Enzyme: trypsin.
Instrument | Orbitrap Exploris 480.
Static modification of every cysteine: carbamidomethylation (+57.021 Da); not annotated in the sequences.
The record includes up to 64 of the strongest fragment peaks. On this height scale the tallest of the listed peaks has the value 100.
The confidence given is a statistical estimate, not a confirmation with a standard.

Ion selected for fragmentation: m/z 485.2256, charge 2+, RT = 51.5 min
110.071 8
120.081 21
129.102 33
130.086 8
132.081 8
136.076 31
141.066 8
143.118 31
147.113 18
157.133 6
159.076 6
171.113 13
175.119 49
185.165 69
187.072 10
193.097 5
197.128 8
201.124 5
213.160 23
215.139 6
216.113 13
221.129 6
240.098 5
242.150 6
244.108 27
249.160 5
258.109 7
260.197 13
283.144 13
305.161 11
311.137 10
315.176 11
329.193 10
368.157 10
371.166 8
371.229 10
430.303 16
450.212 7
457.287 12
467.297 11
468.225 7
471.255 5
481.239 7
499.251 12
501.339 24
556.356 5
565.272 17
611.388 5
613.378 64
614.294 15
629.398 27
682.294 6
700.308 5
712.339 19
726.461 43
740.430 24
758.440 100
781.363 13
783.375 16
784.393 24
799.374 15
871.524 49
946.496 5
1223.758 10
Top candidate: ADAFDRFQ
Conf.: unlikely, 30%
Alternatives: something else (likely, 70%)
Labelled peaks: y4 (565.272), y4 2+ (283.144), y5 (712.339), y6 (783.375), b2 (187.072), b3 (258.109), b3-H2O (240.098), a2 (159.076), imm. F (120.081)